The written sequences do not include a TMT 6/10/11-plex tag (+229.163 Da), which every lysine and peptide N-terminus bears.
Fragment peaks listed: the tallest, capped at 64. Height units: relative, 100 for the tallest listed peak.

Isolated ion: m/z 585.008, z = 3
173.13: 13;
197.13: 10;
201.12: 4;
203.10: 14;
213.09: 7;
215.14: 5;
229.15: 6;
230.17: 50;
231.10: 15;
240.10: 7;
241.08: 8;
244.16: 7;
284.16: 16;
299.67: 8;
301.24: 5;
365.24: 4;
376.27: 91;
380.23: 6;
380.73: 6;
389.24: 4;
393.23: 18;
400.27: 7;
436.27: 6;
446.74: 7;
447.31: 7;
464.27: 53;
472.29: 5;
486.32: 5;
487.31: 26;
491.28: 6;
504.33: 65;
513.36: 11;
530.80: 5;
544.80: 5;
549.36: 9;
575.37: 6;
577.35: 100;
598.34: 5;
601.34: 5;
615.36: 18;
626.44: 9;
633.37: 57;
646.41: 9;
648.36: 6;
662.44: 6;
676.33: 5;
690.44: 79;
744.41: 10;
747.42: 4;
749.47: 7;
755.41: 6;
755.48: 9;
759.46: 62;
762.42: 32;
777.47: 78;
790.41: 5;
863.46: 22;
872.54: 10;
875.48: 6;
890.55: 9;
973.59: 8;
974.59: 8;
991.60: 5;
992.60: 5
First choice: YALLSLTEEQK (99%)
Mods: only the fixed ones
Molecular formula: C74[13C]8H135N15[15N]2O24
Protein match: L-serine deaminase (Srr, Q9VHF0)
Observed mass: 1752.002 Da
Residues whose order the peaks leave open: none
Peak identities:
y1: 376.27
y2: 504.33
y3: 633.37
y4: 762.42
y5: 863.46
b1: 393.23
b2: 464.27
b3: 577.35
b4: 690.44
b5: 777.47
b6: 890.55
b7: 991.60
y2-18: 486.32
y2-17: 487.31
y2-17(2+): 244.16
y3-18: 615.36
y4-18: 744.41
b5-18: 759.46
b6-18: 872.54
b7-18: 973.59
a1: 365.24
a2: 436.27
a3: 549.36
a4: 662.44
a5: 749.47
int. LS-28: 173.13
int. LT-18: 197.13
int. LS: 201.12
int. TE-28: 203.10
int. TE-18: 213.09
int. LT: 215.14
int. TE: 231.10
intact tag: 230.17
b7-18 M+1: 974.59
b7 M+1: 992.60

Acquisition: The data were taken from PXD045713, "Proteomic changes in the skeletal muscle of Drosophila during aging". The sample under study is from Drosophila melanogaster. Recorded for this sample: run type: fraction series; strain: w1118; material: thorax (skeletal muscle), male; mixed conditions: age 1 week and 8 weeks; fraction: 5. Proteins were subjected to digestion with trypsin. The peptide ions were fragmented by HCD; the mass spectrometer was Orbitrap Fusion.